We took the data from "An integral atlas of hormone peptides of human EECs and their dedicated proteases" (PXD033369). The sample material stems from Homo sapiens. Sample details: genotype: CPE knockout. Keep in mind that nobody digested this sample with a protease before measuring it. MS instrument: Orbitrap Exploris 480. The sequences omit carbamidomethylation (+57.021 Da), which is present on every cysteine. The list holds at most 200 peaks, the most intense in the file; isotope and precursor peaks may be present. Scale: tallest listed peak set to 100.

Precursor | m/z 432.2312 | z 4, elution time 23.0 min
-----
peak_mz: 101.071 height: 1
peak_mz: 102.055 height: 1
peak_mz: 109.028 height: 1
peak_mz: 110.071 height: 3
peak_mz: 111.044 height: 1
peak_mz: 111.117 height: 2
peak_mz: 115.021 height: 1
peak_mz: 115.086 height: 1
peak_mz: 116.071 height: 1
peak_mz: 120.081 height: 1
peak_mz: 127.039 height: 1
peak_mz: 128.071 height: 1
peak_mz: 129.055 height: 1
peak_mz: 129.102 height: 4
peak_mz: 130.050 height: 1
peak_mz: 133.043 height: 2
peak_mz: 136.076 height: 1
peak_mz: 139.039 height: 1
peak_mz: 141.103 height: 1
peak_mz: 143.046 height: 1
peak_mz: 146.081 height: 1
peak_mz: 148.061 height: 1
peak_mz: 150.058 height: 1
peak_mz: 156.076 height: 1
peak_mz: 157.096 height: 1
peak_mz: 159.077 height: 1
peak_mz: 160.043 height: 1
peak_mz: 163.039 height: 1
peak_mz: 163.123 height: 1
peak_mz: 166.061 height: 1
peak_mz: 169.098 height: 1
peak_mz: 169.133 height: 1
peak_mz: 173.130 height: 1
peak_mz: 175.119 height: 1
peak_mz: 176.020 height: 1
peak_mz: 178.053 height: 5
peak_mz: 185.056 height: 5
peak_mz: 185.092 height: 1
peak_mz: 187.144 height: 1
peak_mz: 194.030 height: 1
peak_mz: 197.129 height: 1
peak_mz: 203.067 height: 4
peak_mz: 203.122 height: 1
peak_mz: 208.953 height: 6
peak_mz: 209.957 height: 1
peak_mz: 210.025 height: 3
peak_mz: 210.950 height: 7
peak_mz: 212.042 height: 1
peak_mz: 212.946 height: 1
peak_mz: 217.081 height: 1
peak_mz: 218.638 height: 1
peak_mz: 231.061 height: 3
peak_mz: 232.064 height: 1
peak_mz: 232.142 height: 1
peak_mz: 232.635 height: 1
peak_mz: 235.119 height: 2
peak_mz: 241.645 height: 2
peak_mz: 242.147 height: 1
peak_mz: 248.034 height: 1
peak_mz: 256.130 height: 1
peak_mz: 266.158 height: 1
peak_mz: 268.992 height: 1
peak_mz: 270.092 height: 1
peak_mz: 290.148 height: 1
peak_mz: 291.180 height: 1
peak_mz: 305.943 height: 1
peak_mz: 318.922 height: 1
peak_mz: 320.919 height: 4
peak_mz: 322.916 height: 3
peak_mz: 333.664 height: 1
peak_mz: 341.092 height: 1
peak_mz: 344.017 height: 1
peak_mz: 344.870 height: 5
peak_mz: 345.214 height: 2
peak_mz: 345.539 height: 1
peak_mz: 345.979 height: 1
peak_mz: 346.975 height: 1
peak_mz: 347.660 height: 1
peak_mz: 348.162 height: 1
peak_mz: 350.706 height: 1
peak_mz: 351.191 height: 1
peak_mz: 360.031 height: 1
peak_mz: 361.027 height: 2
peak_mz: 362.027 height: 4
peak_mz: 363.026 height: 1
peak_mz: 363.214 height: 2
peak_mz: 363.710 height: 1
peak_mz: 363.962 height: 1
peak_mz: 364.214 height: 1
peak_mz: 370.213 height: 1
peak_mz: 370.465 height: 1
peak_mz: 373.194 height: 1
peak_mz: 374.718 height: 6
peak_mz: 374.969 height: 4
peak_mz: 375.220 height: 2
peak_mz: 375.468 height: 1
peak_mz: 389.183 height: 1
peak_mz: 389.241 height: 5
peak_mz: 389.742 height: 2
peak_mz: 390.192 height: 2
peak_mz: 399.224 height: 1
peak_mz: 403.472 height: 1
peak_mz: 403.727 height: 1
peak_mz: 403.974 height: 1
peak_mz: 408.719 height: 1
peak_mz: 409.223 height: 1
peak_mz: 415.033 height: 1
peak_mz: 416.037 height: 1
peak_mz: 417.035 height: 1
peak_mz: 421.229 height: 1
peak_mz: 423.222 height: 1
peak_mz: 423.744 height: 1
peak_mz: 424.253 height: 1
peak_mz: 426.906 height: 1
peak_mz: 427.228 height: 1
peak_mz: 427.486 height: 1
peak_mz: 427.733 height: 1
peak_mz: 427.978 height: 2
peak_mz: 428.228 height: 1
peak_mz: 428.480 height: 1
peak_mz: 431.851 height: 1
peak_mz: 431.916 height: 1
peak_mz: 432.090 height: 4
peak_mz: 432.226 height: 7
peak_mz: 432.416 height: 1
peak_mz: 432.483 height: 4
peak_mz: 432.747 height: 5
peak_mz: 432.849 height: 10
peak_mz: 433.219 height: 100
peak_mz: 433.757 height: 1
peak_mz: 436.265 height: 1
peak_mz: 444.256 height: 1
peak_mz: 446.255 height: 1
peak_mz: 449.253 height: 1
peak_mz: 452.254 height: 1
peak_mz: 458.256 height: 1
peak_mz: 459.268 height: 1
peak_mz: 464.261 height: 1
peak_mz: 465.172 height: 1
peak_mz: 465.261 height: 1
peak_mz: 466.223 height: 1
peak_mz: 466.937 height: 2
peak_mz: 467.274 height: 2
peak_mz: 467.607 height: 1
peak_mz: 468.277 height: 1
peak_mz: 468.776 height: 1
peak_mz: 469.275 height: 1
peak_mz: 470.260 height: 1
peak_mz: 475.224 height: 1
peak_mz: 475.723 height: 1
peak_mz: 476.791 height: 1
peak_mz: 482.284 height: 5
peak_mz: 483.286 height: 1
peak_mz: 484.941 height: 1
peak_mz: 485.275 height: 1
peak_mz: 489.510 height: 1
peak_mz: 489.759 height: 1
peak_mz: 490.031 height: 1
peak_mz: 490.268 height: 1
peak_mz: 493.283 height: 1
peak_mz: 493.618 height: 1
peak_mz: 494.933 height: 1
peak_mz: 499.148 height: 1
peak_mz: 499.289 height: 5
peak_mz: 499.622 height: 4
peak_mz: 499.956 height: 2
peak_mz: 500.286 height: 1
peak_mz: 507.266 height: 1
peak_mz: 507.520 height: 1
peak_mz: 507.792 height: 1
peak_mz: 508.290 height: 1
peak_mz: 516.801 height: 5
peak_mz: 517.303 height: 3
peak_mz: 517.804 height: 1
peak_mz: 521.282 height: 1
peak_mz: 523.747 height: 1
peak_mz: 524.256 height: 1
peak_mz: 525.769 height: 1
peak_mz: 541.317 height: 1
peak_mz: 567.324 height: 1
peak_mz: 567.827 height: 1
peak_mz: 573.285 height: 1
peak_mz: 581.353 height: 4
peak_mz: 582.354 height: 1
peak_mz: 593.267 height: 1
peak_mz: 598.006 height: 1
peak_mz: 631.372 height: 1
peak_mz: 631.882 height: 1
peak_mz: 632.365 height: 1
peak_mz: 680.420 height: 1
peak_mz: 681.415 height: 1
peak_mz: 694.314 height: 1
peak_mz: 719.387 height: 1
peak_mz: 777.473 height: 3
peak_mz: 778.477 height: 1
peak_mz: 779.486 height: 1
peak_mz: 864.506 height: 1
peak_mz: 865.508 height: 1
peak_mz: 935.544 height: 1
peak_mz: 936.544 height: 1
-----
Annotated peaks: 110.071 [imm H], 203.067 [a_2], 231.061 [b_2], 232.064 [b_2 isotope], 232.142 [y_2], 241.645 [y_4^2+], 242.147 [y_4^2+ isotope], 256.130 [internal-PAS], 291.180 [y_5^2+], 344.870 [y_10^3+], 347.660 [b_6^2+], 348.162 [b_6^2+ isotope], 363.214 [internal-PHK], 364.214 [internal-PHK isotope], 374.718 [y_14^4+], 374.969 [y_14^4+ isotope], 375.220 [y_14^4+ 2nd isotope], 375.468 [y_14^4+ 3rd isotope], 389.241 [y_7^2+], 389.742 [y_7^2+ isotope], 403.472 [y_15^4+], 403.727 [y_15^4+ isotope], 403.974 [y_15^4+ 2nd isotope], 427.733 [precursor-18^4+], 427.978 [precursor-17^4+], 428.228 [precursor-17^4+ isotope], 428.480 [precursor-17^4+ 2nd isotope], 459.268 [y_9-18^2+], 464.261 [internal-PHKT], 465.172 [b_4], 465.261 [internal-PHKT isotope], 466.937 [y_13^3+], 467.274 [y_13^3+ isotope], 467.607 [y_13^3+ 2nd isotope], 475.224 [b_9^2+], 475.723 [b_9^2+ isotope], 482.284 [y_4], 483.286 [y_4 isotope], 499.289 [y_14^3+], 499.622 [y_14^3+ isotope], 499.956 [y_14^3+ 2nd isotope], 500.286 [y_14^3+ 3rd isotope], 507.792 [y_10-18^2+], 508.290 [y_10-17^2+], 516.801 [y_10^2+], 517.303 [y_10^2+ isotope], 517.804 [y_10^2+ 2nd isotope], 523.747 [b_10^2+], 567.324 [y_11^2+], 567.827 [y_11^2+ isotope], 573.285 [b_11^2+], 581.353 [y_5], 582.354 [y_5 isotope], 593.267 [b_5], 631.372 [y_12^2+], 680.420 [y_6], 694.314 [b_6], 777.473 [y_7], 778.477 [y_7 isotope], 779.486 [y_7 2nd isotope], 864.506 [y_8], 865.508 [y_8 isotope], 935.544 [y_9], 936.544 [y_9 isotope]
Peptide call: DDPHKTPASPVVHIRG [almost certain, 99%]
PTMs: none; Calculated mass: 1724.8958 Da; Error: -0.1 ppm; Explained intensity: 29%; Backbone bonds with an ion: 13 of 15; Protein: Heterogeneous nuclear ribonucleoprotein L (HNRNPL, P14866); Species: Homo sapiens; Precursor neutral mass: 1724.896 Da; Order not fixed by the main ion series: H13-I14, R15-G16